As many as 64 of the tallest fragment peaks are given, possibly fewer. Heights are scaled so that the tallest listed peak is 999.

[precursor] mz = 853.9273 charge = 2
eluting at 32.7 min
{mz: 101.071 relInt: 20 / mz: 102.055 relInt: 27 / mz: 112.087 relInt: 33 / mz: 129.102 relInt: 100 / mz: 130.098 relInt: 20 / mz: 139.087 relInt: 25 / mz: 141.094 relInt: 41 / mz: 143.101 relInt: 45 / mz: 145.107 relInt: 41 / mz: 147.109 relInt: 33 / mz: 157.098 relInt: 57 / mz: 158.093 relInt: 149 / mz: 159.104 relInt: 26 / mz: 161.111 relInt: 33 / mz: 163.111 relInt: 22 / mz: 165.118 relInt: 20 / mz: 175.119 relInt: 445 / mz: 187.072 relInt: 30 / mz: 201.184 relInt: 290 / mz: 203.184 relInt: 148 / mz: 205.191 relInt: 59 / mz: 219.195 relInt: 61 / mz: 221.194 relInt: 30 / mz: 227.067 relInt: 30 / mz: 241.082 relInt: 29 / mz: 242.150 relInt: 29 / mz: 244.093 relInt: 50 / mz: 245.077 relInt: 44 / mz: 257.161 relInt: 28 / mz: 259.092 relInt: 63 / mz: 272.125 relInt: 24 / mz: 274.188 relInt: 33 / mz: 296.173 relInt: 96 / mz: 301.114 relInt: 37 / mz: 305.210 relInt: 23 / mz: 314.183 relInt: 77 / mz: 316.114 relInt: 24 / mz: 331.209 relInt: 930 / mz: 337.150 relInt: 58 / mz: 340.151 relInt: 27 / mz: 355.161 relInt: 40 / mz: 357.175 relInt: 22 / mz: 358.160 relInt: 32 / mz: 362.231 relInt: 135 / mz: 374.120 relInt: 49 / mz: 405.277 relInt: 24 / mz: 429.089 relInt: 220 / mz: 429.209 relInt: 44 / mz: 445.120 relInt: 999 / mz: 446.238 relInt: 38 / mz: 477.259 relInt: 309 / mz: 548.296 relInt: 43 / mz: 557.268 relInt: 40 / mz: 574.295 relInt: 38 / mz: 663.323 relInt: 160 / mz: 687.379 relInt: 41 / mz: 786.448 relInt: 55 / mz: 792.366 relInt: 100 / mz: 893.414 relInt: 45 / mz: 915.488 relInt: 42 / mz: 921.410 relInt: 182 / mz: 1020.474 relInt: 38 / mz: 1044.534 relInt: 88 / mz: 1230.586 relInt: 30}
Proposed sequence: (+304.21)-GDADEEVIQDGVR (prob. 99%)
PTMs: an iTRAQ 8-plex tag on the N-terminus
Elemental formula: C63[13C]7H115N20[15N]O28
Calculated mass: 1705.8426 Da
Explained intensity: 62%
Bond coverage: 12 of 12
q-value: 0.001
Source protein: Iron-sulfur cluster assembly 1 homolog, mitochondrial (Isca1, Q80W96)
Observed mass: 1705.840 Da
Order not shown by the fragments: none
Fragment matches:
imm(Q) 101.071
imm(E) 102.055
imm(R-NH3) 112.087
int GV-CO 129.102
int GV 157.098
y1-NH3 158.093
y1 175.119
int DA 187.072
int DE-H2O 227.067
int EE-H2O 241.082
int IQ 242.150
int QD 244.093
int DE 245.077
y2-NH3 257.161
int EE 259.092
int DGV 272.125
y2 274.188
int QDG 301.114
intact tag 305.210
y3-NH3 314.183
int ADE 316.114
y3 331.209
int EEV-H2O 340.151
int IQD 357.175
int EEV 358.160
b1 362.231
int DEE 374.120
y4-NH3 429.209
y4 446.238
b2 477.259
b3 548.296
y5-NH3 557.268
y5 574.295
b4 663.323
y6 687.379
y7 786.448
b5 792.366
a6 893.414
y8 915.488
b6 921.410
b7 1020.474
y9 1044.534
y11 1230.586

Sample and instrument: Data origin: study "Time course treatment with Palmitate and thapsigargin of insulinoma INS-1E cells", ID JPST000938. The biological source of the sample is Rattus rattus. Experimental condition: material: INS-1E insulinoma cells; strain: INS-1E. For digestion, trypsin was used. MS/MS on LTQ Orbitrap Velos, fragmentation by HCD.